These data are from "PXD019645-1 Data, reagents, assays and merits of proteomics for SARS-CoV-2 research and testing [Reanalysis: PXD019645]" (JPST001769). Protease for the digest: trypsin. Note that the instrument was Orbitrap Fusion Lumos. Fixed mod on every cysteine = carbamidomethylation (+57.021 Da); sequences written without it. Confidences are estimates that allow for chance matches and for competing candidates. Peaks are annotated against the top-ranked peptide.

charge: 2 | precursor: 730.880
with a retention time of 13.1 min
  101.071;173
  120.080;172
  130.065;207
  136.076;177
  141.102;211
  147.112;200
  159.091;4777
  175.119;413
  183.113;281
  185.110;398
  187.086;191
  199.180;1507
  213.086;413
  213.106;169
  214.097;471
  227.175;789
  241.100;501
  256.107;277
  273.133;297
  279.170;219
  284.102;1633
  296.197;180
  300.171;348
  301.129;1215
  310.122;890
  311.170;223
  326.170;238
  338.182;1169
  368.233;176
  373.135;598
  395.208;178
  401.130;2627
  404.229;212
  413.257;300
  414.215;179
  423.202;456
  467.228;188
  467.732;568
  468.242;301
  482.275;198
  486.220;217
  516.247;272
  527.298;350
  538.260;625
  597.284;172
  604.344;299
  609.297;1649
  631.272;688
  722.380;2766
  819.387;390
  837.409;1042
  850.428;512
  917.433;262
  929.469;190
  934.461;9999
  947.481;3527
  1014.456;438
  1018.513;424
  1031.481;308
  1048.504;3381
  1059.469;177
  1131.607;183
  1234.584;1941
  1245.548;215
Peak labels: {"175.119": "y1+ +R", "338.182": "y2+ +Y", "467.228": "y3+ +E", "538.260": "y4+ +A", "609.297": "y5+ +A", "722.380": "y6+ +I", "837.409": "y7+ +D", "934.461": "y8+ +P", "467.732": "y8++", "1048.504": "y9+ +N", "1234.584": "y10+ +W", "227.175": "b2+ +LL", "413.257": "b3+ +W", "527.298": "b4+ +N", "917.433": "y8-NH3+", "1031.481": "y9-NH3+", "516.247": "y9-NH3++", "199.180": "a2+", "213.086": "int. PD", "273.133": "int. WN-CO", "300.171": "int. LW", "301.129": "int. WN", "326.170": "int. PDI", "414.215": "int. LWN", "468.242": "int. PDIAA", "597.284": "int. PDIAAE", "136.076": "Imm-Y", "159.091": "Imm-W"}
Putative peptide: LLWNPDIAAEYR - secure, 99%
Modifications: none
Formula: C68H101N17O19
Share of listed intensity explained: 66%
Bond coverage: 10 of 11
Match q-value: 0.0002
Residues the ladder does not order: none